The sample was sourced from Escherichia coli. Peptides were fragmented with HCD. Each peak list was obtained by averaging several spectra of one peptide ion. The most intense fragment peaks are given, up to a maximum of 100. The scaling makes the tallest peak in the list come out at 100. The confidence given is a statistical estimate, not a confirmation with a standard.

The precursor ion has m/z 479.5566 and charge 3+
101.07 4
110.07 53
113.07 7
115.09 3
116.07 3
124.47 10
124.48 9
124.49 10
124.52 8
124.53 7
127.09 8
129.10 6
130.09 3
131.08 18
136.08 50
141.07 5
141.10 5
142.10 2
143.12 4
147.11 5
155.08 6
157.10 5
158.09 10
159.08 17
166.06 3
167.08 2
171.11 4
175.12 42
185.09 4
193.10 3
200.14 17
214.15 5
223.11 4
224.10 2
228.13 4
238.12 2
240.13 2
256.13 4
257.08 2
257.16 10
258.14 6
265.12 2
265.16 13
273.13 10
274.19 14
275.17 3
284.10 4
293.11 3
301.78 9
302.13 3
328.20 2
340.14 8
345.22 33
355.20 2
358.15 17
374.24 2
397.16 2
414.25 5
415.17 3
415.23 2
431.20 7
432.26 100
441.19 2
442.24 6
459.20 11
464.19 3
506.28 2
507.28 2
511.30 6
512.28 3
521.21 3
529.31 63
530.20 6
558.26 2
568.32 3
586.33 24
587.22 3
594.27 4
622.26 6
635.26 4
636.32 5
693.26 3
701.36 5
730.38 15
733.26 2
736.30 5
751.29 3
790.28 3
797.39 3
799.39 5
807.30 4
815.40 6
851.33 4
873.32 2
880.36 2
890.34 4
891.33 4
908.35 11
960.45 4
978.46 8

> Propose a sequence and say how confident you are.
TGYHYNDGPSAVR
Est. probability: 0.99
Not ruled out: nothing close

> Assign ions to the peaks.
110.07 is immonium H, 127.09 is int(GP-CO), 131.08 is a2, 136.08 is immonium Y, 141.07 is b2-H2O, 143.12 is int(AV-CO), 155.08 is int(GP), 157.10 is int(PS-CO), 158.09 is y1-NH3, 159.08 is b2, 167.08 is int(PS-H2O), 171.11 is int(AV), 175.12 is y1, 185.09 is int(PS), 238.12 is int(PSA-H2O), 240.13 is int(SAV-H2O), 256.13 is int(PSA), 257.16 is y2-NH3, 258.14 is int(SAV), 265.16 is y5++, 274.19 is y2, 328.20 is y3-NH3, 345.22 is y3, 355.20 is int(PSAV), 358.15 is int(GYH), 414.25 is y4-H2O, 415.17 is int(HYN), 415.23 is y4-NH3, 431.20 is a4, 432.26 is y4, 441.19 is b4-H2O, 459.20 is b4, 464.19 is int(YHY), 511.30 is y5-H2O, 512.28 is y5-NH3, 521.21 is int(GYHY), 529.31 is y5, 530.20 is int(HYND), 558.26 is y10++, 568.32 is y6-H2O, 586.33 is y6, 594.27 is a5, 622.26 is b5, 701.36 is y7, 736.30 is b6, 797.39 is y8-H2O, 815.40 is y8, 851.33 is b7, 880.36 is a8, 890.34 is b8-H2O, 891.33 is b8-NH3, 908.35 is b8, 960.45 is y9-H2O, 978.46 is y9